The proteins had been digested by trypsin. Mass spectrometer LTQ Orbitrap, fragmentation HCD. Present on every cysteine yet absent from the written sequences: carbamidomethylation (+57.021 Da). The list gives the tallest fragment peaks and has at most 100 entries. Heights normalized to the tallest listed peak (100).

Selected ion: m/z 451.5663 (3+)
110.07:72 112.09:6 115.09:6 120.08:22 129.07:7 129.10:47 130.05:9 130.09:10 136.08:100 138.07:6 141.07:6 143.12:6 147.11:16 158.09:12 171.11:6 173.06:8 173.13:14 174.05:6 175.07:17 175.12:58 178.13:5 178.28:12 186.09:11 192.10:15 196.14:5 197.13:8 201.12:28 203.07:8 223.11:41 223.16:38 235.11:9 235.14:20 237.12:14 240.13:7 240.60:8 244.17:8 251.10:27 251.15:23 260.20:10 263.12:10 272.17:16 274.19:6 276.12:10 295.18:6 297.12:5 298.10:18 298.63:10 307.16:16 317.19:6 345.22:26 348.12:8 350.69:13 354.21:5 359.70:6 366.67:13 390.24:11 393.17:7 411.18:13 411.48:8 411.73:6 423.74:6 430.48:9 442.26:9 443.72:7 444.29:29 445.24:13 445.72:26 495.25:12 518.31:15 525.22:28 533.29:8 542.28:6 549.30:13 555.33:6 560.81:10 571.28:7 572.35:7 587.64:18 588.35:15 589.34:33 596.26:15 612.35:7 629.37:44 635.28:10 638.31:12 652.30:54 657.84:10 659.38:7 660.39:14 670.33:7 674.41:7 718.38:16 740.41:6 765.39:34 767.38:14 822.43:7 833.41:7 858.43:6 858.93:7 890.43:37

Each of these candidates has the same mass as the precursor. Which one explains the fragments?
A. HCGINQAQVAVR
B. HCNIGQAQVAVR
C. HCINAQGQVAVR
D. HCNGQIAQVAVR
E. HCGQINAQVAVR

(C)
Tally of matched b and y ions: 6 for A, 8 for B, 12 for C, 6 for D and 8 for E.

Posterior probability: 0.99
Fragment matches:
m/z 110.07: Imm-H
m/z 112.09: Imm-R-NH3
m/z 158.09: y1-NH3+
m/z 175.12: y1+
m/z 263.12: b4++
m/z 274.19: y2+
m/z 298.10: b2+
m/z 298.63: b5++
m/z 345.22: y3+
m/z 393.17: b3-H2O+
m/z 411.18: b3+
m/z 444.29: y4+
m/z 525.22: b4+
m/z 555.33: y5-NH3+
m/z 572.35: y5+
m/z 596.26: b5+
m/z 612.35: y6-NH3+
m/z 629.37: y6+
m/z 740.41: y7-NH3+